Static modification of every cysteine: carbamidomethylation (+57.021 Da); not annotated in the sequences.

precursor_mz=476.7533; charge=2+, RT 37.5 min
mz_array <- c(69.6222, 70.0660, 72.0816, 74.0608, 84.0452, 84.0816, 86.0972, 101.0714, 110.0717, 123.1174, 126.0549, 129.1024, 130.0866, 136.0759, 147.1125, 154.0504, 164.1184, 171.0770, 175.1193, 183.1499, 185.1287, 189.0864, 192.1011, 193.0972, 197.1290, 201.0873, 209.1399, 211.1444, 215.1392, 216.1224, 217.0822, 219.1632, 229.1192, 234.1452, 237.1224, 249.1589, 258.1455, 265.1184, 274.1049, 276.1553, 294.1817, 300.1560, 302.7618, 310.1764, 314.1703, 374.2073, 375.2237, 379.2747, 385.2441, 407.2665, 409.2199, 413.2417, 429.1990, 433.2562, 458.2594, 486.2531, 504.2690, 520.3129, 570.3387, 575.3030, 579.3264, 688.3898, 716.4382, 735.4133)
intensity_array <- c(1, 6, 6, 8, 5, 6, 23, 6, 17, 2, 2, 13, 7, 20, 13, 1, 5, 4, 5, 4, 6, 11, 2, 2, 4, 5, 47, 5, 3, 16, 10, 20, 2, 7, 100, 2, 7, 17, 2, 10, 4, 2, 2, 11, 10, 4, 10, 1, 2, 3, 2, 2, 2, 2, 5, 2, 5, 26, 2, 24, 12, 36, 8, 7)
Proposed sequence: TYIAEVEK
Probability: 99%
PTMs: none
Elemental formula: C43H69N9O15
Theoretical neutral mass: 951.4913 Da
Share of listed intensity explained: 55%
Bonds covered: 6 of 7
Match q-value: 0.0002
Protein: Sodium/potassium-transporting ATPase subunit beta-2 (nrv2, Q24048)
Protein positions: 221-228
Species: Drosophila melanogaster
Order taken from the database: T1-Y2
Labelled peaks: imm V 72.0816 | a1 74.0608 | imm E-H2O 84.0452 | imm K-NH3 84.0816 | imm L/I 86.0972 | y1-H2O 129.1024 | y1-NH3 130.0866 | imm Y 136.0759 | y1 147.1125 | int(IA) 185.1287 | int(AE) 201.0873 | int(EV) 229.1192 | a2 237.1224 | y2-H2O 258.1455 | b2 265.1184 | y2 276.1553 | int(AEV) 300.1560 | int(IAE) 314.1703 | y3 375.2237 | int(IAEV) 413.2417 | int(AEVE) 429.1990 | y4-H2O 486.2531 | y4 504.2690 | y5 575.3030 | y6 688.3898

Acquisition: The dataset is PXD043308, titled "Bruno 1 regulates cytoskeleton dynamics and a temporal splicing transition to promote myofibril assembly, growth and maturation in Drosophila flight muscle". Sample source (organism): Drosophila melanogaster. Experimental condition: material: flight muscle. Digestion protease: trypsin. Setup: Q Exactive HF, HCD.